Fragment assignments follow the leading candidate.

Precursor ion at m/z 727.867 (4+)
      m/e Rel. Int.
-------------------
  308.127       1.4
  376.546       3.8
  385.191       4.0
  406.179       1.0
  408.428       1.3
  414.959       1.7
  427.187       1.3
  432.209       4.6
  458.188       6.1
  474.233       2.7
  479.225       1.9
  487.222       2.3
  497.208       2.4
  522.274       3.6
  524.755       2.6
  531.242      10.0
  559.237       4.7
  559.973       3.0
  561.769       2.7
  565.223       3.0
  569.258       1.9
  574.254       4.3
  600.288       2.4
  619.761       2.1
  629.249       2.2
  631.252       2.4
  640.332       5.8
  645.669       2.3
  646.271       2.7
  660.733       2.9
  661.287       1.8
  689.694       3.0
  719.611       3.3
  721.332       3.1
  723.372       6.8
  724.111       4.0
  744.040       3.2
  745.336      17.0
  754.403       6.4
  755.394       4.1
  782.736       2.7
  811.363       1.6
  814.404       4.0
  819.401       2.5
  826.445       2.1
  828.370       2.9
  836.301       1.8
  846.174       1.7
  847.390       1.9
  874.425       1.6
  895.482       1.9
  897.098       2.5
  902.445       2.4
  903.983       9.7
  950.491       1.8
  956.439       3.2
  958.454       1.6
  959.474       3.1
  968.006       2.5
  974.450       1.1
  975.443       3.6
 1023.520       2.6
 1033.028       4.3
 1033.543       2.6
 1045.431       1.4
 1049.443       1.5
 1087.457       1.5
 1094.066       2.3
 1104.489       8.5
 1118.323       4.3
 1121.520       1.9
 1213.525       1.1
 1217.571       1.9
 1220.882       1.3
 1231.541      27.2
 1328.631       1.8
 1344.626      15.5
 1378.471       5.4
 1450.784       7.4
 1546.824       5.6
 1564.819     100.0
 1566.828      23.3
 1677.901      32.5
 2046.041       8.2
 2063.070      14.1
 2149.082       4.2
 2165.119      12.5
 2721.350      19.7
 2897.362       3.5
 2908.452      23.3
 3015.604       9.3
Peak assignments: 826.445: y8 | 1450.784: y13 | 754.403: y14^2 +G | 1564.819: y15 +G | 522.274: y15^3 | 1677.901: y16 +L | 559.973: y16^3 | 968.006: y18^2 +EQ | 645.669: y18^3 | 2063.070: y19 +Q | 874.425: y24^3 | 531.242: b5 | 646.271: b6 +D | 745.336: b7 +V | 974.450: b9 +TQ | 1231.541: b11 +EQ | 1344.626: b12 +L | 1546.824: y15-H2O | 2046.041: y19-NH3 | 1023.520: y19-NH3^2 | 629.249: b6-NH3 | 828.370: b8-H2O | 956.439: b9-H2O | 1213.525: b11-H2O | 723.372: p-H2O^4 | 2908.452: p | 458.188: internal NEDV
Peptide: SVTNEDVTQEQLGGAK(+86.04)THTTVSGVAHR
Estimated confidence: 0.35

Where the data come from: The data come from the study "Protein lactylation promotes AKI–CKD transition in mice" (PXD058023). Source organism: Mus musculus. Sample conditions: material: kidney. Digestion enzyme: trypsin. Recorded on timsTOF Pro. Fragment peaks have been charge-reduced to 1+ wherever their charge could be determined.